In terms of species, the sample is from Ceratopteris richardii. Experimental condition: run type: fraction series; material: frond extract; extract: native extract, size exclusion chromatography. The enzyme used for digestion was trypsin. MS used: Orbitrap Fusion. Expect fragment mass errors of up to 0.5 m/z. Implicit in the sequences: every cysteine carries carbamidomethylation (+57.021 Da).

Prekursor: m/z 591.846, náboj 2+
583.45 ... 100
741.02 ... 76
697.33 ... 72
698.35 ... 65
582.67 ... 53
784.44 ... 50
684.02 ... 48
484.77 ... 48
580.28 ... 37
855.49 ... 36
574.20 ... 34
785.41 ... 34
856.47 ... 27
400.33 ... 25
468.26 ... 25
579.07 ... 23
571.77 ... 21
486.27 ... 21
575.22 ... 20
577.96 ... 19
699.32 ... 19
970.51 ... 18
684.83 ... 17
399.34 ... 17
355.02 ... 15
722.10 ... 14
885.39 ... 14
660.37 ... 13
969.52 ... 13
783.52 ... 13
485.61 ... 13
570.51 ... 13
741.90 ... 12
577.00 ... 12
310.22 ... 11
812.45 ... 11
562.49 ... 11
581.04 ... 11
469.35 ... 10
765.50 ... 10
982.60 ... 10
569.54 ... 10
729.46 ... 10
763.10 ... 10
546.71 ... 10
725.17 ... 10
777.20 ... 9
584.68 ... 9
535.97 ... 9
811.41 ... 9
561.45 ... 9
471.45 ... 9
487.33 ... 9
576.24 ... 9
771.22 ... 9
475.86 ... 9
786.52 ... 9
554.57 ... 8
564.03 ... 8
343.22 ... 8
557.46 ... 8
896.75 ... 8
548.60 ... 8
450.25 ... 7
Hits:
* LTIASPSIGPAR - near certain, 99%
Molecular formula: C52H91N15O16; Bond coverage: 6 of 11; Protein's organism: Ceratopteris richardii; Observed mass: 1181.677 Da
Labelled peaks:
583.45 ... 100 none
741.02 ... 76 none
697.33 ... 72 y7
698.35 ... 65 none
582.67 ... 53 precursor-18(2+)
784.44 ... 50 y8
684.02 ... 48 none
484.77 ... 48 y10(2+)
580.28 ... 37 none
855.49 ... 36 y9
574.20 ... 34 none
785.41 ... 34 none
856.47 ... 27 none
400.33 ... 25 y4
468.26 ... 25 b5-18
579.07 ... 23 none
571.77 ... 21 none
486.27 ... 21 b5
575.22 ... 20 none
577.96 ... 19 none
699.32 ... 19 none
970.51 ... 18 none
684.83 ... 17 none
399.34 ... 17 b4
355.02 ... 15 none
722.10 ... 14 none
885.39 ... 14 none
660.37 ... 13 none
969.52 ... 13 none
783.52 ... 13 b8
485.61 ... 13 none
570.51 ... 13 none
741.90 ... 12 none
577.00 ... 12 none
310.22 ... 11 b3-18
812.45 ... 11 none
562.49 ... 11 none
581.04 ... 11 none
469.35 ... 10 b5-18 isotope
765.50 ... 10 b8-18
982.60 ... 10 none
569.54 ... 10 none
729.46 ... 10 none
763.10 ... 10 none
546.71 ... 10 none
725.17 ... 10 none
777.20 ... 9 none
584.68 ... 9 none
535.97 ... 9 none
811.41 ... 9 none
561.45 ... 9 none
471.45 ... 9 none
487.33 ... 9 b5 isotope
576.24 ... 9 none
771.22 ... 9 none
475.86 ... 9 none
786.52 ... 9 none
554.57 ... 8 none
564.03 ... 8 none
343.22 ... 8 y3
557.46 ... 8 none
896.75 ... 8 none
548.60 ... 8 none
450.25 ... 7 none